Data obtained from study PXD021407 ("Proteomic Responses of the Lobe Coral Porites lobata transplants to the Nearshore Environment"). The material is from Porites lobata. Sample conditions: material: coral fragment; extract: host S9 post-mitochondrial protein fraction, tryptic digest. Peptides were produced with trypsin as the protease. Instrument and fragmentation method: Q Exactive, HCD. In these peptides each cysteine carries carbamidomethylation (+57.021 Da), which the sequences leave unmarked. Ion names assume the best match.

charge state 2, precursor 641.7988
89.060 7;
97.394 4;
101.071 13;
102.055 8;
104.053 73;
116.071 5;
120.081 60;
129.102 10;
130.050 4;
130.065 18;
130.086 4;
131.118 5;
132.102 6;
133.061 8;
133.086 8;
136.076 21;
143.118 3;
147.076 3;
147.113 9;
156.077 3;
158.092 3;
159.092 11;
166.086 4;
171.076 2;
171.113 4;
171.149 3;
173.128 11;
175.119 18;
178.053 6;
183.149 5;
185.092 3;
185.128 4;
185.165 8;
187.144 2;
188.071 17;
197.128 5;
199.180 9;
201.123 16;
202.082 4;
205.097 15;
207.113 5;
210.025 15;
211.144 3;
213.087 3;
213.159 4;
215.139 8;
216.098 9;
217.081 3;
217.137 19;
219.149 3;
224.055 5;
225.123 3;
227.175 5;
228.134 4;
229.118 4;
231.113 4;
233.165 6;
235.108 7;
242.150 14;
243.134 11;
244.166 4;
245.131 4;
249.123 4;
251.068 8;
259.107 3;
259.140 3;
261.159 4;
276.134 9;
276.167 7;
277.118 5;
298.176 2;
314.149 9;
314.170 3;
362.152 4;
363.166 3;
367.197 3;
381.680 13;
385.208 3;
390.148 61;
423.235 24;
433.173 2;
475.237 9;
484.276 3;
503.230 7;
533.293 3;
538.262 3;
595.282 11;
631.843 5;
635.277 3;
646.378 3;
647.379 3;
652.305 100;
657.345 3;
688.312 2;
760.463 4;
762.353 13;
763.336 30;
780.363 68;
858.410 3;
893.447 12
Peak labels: y(1) +R (175.119) | y(2) +T (276.167) | y(3) +F (423.235) | y(4) +D (538.262) | y(5) +G (595.282) | y(6) +G (652.305) | y(7) +Q (780.363) | y(8) +I (893.447) | b(2) +(pyro)-QF (259.107) | b(3) +M (390.148) | b(4) +I (503.230) | b(6) +QG (688.312) | y(1)-NH3 (158.092) | y(2)-NH3 (259.140) | y(6)-NH3 (635.277) | y(7)-H2O (762.353) | y(7)-NH3 (763.336) | y(7)-H2O 2+ (381.680) | a(2) (231.113) | a(3) (362.152) | a(4) (475.237) | int. MI-CO (217.137) | int. IQ (242.150) | int. MI (245.131) | int. FT (249.123) | imm(Q) (101.071) | imm(M) (104.053) | imm(F) (120.081)
Peptide call: (pyro)-QFMIQGGDFTR
Confidence: 99%
PTMs: cyclisation to pyroglutamate on the N-terminus
Elemental formula: C57H83N15O17S
Bonds covered: 9 of 10
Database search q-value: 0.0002
From protein: Peptidyl-prolyl cis-trans isomerase (PLOB_00037165, A0ABN8S914)
Location: 99-109
Order not fixed by the main ion series: Q1-F2